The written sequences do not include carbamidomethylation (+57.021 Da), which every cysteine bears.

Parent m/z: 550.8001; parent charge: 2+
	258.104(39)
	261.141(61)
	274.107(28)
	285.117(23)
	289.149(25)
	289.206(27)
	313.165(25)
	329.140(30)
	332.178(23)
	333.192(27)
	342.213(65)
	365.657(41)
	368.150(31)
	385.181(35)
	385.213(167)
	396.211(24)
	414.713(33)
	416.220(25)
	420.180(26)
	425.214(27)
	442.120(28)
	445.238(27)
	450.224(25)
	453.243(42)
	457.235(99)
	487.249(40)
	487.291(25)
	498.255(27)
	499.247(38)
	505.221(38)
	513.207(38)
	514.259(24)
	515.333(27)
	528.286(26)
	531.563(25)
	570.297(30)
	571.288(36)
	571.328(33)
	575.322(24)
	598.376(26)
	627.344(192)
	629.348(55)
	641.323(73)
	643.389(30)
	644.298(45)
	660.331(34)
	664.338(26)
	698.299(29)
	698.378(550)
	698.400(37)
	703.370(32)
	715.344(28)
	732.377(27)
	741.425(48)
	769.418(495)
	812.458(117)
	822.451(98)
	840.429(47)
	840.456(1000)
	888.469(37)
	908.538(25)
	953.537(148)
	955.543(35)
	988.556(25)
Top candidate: KAAADGLAAALE
Assignment confidence: 99%
Close rivals: nothing close
Mods: none | Chemical formula: C47H81N13O17 | Precursor mass error: -1.5 ppm | Intensity explained: 66% | Bond coverage: 8 of 11 | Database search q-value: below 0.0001 | Protein match: Oligoendopeptidase F (CCNA_03422, A0A0H3CEW3) | Residues: 213-224 | Measured neutral mass: 1099.586 Da | Peptide ends: one end was not made by the enzyme
Peak identities:
- y2, 261.14
- y3, 332.18
- b4, 342.21
- b9++, 385.21
- b5, 457.24
- b6, 514.26
- b7, 627.34
- b8, 698.38
- a9, 741.43
- b9, 769.42
- a10, 812.46
- b10-H2O, 822.45
- b10, 840.46
- b11, 953.54

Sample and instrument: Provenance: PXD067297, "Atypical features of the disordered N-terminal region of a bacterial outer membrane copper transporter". Source organism: Caulobacter vibrioides NA1000. Conditions of this sample: strain: NA1000; medium: PYE. For digestion, trypsin was used. For these measurements the instrument was timsTOF Pro.